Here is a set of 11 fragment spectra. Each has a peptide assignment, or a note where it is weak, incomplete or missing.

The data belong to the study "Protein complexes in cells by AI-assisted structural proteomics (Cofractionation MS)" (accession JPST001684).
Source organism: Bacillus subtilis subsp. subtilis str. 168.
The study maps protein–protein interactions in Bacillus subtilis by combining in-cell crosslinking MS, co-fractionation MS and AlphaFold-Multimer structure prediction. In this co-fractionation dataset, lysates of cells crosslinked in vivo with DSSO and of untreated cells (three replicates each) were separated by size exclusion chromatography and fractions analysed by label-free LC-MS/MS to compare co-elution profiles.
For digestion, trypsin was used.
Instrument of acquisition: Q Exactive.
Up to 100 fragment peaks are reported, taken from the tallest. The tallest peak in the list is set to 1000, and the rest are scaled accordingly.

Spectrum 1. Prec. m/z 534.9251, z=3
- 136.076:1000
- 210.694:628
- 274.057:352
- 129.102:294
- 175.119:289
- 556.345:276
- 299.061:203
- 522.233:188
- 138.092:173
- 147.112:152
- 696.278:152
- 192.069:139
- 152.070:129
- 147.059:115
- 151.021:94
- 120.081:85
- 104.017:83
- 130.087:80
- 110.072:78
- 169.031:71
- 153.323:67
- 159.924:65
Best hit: KGGTLVYSTC[+71.0371]TMDR (confidence 90%)
Taxon: Bacillus subtilis
Fragment ions: immonium Y at 136.076, y1 at 175.119, b6 at 556.345, y4 at 522.233, y5 at 696.278

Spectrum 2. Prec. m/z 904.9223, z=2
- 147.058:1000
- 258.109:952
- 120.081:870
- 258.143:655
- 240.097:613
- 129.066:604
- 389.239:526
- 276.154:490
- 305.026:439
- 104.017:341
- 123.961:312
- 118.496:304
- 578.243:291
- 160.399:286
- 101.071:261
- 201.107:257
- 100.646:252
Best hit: EQFC[+71.0371]QLEDEQVIEK (confidence 60%)
Fragment ions: b2 at 258.109, immonium F at 120.081, y2-H2O at 258.143, b2-H2O at 240.097, y3 at 389.239, y2 at 276.154, QFC[+71.0371]Q internal at 578.243, immonium Q at 101.071

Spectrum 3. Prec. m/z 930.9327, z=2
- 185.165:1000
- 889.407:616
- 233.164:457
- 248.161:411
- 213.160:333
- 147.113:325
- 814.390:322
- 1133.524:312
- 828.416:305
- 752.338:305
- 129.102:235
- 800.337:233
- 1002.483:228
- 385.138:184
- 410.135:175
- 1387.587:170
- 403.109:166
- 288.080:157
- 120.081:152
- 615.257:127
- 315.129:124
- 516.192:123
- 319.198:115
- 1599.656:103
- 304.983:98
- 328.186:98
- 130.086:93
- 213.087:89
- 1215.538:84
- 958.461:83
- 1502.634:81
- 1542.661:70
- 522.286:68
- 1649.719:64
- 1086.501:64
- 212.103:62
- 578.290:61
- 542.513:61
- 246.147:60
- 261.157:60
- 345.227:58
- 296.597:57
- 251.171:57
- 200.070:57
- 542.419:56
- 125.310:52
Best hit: LVDGDDLMLHC[+71.0371]MQATK (confidence 90%)
Taxon: Bacillus subtilis
Fragment ions: a2 at 185.165, y7 at 889.407, y2 at 248.161, b2 at 213.160, y1 at 147.113, y9 at 1133.524, y6 at 752.338, y1-H2O at 129.102, y8 at 1002.483, DGDD internal at 403.109, DGD internal at 288.080, b6 at 615.257, y3 at 319.198, b3 at 328.186, y1-NH3 at 130.086, b13 at 1542.661, y5 at 578.290

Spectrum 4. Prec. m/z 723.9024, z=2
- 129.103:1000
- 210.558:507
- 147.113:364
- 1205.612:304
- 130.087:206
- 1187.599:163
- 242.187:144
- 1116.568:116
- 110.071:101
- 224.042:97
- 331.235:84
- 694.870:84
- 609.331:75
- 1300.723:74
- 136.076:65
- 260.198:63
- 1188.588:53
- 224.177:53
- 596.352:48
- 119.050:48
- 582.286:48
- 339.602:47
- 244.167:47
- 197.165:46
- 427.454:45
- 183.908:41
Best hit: KIPDRIDYDAIK (confidence 90%)
Mass error: +1.7 ppm; Matched intensity: 69%; Taxon: Bacillus subtilis
Fragment ions: y1-H2O at 129.103, y1 at 147.113, y10 at 1205.612, y1-NH3 at 130.087, b10 at 1187.599, b2 at 242.187, b9 at 1116.568, y3 at 331.235, y5 at 609.331, immonium Y at 136.076, y2 at 260.198, y10-NH3 at 1188.588, b2-H2O at 224.177

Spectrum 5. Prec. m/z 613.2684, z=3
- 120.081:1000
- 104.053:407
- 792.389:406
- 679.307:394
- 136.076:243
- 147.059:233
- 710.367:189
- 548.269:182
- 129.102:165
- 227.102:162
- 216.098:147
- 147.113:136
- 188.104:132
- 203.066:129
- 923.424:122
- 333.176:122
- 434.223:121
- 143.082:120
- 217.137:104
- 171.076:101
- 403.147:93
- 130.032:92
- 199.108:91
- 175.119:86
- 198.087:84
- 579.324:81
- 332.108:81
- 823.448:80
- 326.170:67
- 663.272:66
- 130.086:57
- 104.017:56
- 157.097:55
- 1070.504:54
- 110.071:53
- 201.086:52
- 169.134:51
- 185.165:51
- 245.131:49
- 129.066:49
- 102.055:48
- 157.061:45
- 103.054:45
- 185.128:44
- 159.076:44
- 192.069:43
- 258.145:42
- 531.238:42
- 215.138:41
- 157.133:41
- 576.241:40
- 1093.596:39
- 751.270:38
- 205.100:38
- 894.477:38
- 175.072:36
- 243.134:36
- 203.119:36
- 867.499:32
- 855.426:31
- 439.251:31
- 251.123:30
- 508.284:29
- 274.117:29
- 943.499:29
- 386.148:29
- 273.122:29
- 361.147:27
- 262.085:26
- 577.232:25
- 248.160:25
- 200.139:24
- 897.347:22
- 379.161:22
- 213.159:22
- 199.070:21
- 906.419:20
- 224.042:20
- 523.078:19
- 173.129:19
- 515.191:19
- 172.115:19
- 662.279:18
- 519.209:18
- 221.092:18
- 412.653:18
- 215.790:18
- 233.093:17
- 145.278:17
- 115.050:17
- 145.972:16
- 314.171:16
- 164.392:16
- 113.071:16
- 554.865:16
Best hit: NTYGTGC[+71.0371]FMLMNTGEK (confidence 90%)
Taxon: Bacillus subtilis
Fragment ions: immonium F at 120.081, immonium M at 104.053, y7 at 792.389, y6 at 679.307, immonium Y at 136.076, y5 at 548.269, y1-H2O at 129.102, b2 at 216.098, y1 at 147.113, a2 at 188.104, y8 at 923.424, y3 at 333.176, y4 at 434.223, ML-CO internal at 217.137, b2-H2O at 198.087, y1-NH3 at 130.086, y9 at 1070.504, ML internal at 245.131, immonium E at 102.055, GT internal at 159.076, y2-H2O at 258.145, y5-NH3 at 531.238, b6-H2O at 576.241, b7-NH3 at 751.270, b3-H2O at 361.147, b6-NH3 at 577.232, b8-H2O at 897.347, b3 at 379.161, b2-NH3 at 199.070, y8-NH3 at 906.419, y6-NH3 at 662.279, YG internal at 221.092

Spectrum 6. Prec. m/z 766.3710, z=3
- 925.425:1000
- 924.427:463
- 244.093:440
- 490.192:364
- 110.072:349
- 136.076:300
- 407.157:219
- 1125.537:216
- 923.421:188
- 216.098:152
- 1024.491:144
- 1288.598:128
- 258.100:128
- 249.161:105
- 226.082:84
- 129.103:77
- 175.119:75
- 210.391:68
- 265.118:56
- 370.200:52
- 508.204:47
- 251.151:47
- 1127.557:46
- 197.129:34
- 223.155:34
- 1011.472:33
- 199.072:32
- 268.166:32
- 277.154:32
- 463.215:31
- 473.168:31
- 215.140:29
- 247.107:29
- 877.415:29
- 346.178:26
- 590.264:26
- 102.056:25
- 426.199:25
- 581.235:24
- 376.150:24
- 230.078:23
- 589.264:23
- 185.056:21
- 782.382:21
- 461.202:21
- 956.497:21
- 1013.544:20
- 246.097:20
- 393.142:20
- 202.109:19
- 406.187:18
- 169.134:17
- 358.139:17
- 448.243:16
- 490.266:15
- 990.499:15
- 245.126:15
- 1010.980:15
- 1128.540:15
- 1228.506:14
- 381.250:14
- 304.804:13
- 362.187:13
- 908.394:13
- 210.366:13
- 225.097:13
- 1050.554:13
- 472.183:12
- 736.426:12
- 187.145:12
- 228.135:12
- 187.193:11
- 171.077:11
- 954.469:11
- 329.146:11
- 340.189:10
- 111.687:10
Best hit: IYNDVEGIEHHLSWNSIDR (confidence 90%)
Mass error: +1.7 ppm; Matched intensity: 18%; Taxon: Bacillus subtilis
Fragment ions: immonium H at 110.072, immonium Y at 136.076, a2 at 249.161, y1 at 175.119, y9 at 1127.557, b2 at 277.154, y7 at 877.415, immonium E at 102.056, y13^2 at 782.382, y4 at 490.266, y8 at 990.499, y17^2 at 1010.980

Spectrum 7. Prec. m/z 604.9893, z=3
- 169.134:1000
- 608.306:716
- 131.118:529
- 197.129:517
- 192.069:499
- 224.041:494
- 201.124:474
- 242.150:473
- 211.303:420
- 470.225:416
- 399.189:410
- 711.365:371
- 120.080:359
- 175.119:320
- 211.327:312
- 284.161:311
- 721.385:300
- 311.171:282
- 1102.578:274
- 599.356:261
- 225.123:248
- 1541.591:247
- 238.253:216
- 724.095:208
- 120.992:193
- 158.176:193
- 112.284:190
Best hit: IQPVSDAPVNAISTC[+71.0371]VK (confidence 90%)
Taxon: Bacillus subtilis
Fragment ions: y5 at 608.306, b2 at 242.150, PVSDA internal at 470.225, PVSD internal at 399.189, b7 at 711.365, PVS internal at 284.161, y6 at 721.385, PVN internal at 311.171, y10 at 1102.578, b2-NH3 at 225.123

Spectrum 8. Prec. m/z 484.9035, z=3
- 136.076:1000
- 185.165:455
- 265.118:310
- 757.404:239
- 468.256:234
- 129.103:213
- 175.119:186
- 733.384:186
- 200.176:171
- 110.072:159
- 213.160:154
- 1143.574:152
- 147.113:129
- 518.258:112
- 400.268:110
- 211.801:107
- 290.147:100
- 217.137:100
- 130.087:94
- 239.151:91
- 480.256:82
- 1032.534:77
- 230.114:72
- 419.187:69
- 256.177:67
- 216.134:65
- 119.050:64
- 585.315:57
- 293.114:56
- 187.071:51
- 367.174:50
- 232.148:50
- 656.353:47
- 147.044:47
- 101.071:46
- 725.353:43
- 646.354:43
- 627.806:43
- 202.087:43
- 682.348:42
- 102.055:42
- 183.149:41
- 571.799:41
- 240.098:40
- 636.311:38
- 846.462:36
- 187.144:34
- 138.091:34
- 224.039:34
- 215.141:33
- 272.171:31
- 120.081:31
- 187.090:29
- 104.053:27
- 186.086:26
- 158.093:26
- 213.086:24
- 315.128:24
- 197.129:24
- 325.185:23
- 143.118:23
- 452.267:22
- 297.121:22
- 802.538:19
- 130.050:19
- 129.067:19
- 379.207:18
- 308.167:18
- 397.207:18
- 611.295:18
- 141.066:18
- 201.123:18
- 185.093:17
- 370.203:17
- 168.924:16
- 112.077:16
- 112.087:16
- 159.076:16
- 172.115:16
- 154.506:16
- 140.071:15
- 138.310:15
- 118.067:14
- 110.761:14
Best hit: YEQGEISKVEDR (confidence 99%)
Mass error: -0.4 ppm; Matched intensity: 39%; Taxon: Bacillus subtilis
Fragment ions: immonium Y at 136.076, a2 at 265.118, y1 at 175.119, y6 at 733.384, y10-NH3 at 1143.574, y4 at 518.258, y2 at 290.147, y9 at 1032.534, y3 at 419.187, b2 at 293.114, immonium Q at 101.071, y5 at 646.354, immonium E at 102.055, y10-H2O^2 at 571.799, y11-H2O^2 at 636.311, y1-NH3 at 158.093, EQG internal at 315.128, EQG-H2O internal at 297.121, immonium R-NH3 at 112.087

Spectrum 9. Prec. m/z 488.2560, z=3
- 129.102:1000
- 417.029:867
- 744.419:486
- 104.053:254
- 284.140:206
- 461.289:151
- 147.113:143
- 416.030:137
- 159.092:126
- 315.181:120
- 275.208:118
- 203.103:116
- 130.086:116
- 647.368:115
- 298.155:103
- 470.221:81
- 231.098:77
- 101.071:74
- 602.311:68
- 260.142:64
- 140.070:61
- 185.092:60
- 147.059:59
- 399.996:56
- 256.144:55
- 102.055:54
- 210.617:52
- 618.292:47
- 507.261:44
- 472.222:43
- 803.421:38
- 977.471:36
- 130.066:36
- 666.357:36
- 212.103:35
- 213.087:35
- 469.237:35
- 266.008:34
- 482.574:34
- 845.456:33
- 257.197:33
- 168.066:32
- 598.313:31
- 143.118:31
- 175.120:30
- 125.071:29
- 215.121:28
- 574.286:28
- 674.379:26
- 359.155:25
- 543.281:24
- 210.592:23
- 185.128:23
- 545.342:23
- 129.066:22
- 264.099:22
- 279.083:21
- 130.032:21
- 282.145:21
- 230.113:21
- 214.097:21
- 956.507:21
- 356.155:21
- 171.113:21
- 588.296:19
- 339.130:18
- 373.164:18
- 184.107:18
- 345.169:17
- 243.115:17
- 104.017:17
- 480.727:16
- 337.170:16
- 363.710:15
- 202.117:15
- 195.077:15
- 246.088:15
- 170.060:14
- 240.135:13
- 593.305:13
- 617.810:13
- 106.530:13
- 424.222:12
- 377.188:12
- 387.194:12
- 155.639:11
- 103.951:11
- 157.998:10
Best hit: MKTEQTPWWKK (confidence 99%)
Mass error: +1.6 ppm; Matched intensity: 50%; Taxon: Bacillus subtilis
Fragment ions: y1-H2O at 129.102, y5 at 744.419, immonium M at 104.053, y3 at 461.289, y1 at 147.113, immonium W at 159.092, y2 at 275.208, y1-NH3 at 130.086, y4 at 647.368, PWW internal at 470.221, immonium Q at 101.071, y9^2 at 602.311, b2 at 260.142, immonium E at 102.055, b5 at 618.292, b4-H2O at 472.222, y10^2 at 666.357, p-NH3^3 at 482.574, y2-H2O at 257.197, PWWK internal at 598.313, TEQ internal at 359.155, y7-NH3 at 956.507, b2-NH3 at 243.115, y9-H2O^2 at 593.305

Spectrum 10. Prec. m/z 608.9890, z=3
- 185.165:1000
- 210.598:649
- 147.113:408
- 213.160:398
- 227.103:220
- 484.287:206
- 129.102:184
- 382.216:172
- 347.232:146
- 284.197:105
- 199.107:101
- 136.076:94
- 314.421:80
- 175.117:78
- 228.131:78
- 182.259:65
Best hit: VLASPEEQM[Oxidation]NLIHSLK (confidence 90%)
Mass error: +0.0 ppm; Matched intensity: 69%; Taxon: Bacillus subtilis
Fragment ions: a2 at 185.165, y1 at 147.113, b2 at 213.160, PE internal at 227.103, y4 at 484.287, y1-H2O at 129.102, y3 at 347.232, b3 at 284.197, PE-CO internal at 199.107

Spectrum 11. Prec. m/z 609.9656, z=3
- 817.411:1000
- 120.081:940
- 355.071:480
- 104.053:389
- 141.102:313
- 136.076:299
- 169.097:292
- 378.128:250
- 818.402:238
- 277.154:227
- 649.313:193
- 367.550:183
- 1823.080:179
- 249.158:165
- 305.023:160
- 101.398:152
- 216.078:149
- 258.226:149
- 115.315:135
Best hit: FDDLLYLMPAAQTSDK (confidence 60%)
Fragment ions: y8 at 817.411, immonium F at 120.081, immonium M at 104.053, PA-CO internal at 141.102, immonium Y at 136.076, PA internal at 169.097, b3 at 378.128, LY internal at 277.154, y6 at 649.313, LY-CO internal at 249.158